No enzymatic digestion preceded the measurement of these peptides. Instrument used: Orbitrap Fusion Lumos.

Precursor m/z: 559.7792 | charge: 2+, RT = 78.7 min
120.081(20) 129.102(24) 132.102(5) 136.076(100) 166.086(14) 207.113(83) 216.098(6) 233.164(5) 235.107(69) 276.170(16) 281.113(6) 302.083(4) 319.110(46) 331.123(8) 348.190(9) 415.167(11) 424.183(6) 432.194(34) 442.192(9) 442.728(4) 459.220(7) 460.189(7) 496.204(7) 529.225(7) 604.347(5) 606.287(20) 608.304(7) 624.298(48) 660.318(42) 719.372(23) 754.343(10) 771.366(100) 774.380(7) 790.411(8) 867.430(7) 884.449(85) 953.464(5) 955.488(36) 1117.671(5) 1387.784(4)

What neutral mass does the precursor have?
Subtract 1.00728 from the m/z and multiply the result by 2: 1117.544 Da.

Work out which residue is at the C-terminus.
The residue is phenylalanine (F).

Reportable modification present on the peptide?
No reportable modification.

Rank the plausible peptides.
YAIFKSQDF
Estimated probability: 99%
Other candidates: none in contention

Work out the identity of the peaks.
* 120.081 = F immonium
* 136.076 = Y immonium
* 166.086 = y1
* 207.113 = a2
* 216.098 = internal-SQ
* 235.107 = b2
* 276.170 = internal-FK
* 281.113 = y2
* 331.123 = internal-SQD
* 348.190 = b3
* 442.728 = y7++
* 459.220 = internal-KSQD
* 496.204 = y4
* 606.287 = y5-H2O
* 624.298 = y5
* 754.343 = y6-NH3
* 771.366 = y6
* 867.430 = y7-NH3
* 884.449 = y7
* 953.464 = b8
* 955.488 = y8

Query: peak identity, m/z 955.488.
mz=955.488; ion=y8; description=the last 8 residues (AIFKSQDF), charge 1+